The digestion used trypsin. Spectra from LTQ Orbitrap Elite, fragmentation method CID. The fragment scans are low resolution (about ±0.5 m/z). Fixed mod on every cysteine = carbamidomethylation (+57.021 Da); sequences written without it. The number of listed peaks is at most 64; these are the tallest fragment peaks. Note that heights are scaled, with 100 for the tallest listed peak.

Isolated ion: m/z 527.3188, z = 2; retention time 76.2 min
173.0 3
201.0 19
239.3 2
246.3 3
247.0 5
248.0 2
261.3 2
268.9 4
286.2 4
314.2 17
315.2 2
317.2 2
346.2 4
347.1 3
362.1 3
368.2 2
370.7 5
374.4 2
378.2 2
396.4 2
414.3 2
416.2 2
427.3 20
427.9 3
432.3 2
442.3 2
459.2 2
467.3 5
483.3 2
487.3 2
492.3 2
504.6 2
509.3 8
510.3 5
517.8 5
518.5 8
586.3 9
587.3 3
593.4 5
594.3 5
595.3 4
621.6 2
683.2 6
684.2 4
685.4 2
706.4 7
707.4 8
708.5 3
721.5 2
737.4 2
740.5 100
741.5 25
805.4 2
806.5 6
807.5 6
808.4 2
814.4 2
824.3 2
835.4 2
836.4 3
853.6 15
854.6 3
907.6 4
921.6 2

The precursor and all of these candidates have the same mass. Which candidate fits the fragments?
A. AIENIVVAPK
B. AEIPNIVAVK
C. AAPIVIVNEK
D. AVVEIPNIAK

B
b and y ions matched in the spectrum: 7 for A, 12 for B, 2 for C and 3 for D.

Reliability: 99%
Peak labels: [(246.3, "y2"), (317.2, "y3"), (416.2, "y4"), (740.5, "y7"), (853.6, "y8"), (427.3, "y8++"), (201.0, "b2"), (314.2, "b3"), (737.4, "b7"), (907.6, "b9"), (836.4, "y8-NH3"), (173.0, "a2"), (286.2, "a3"), (741.5, "y7 isotope"), (854.6, "y8 isotope")]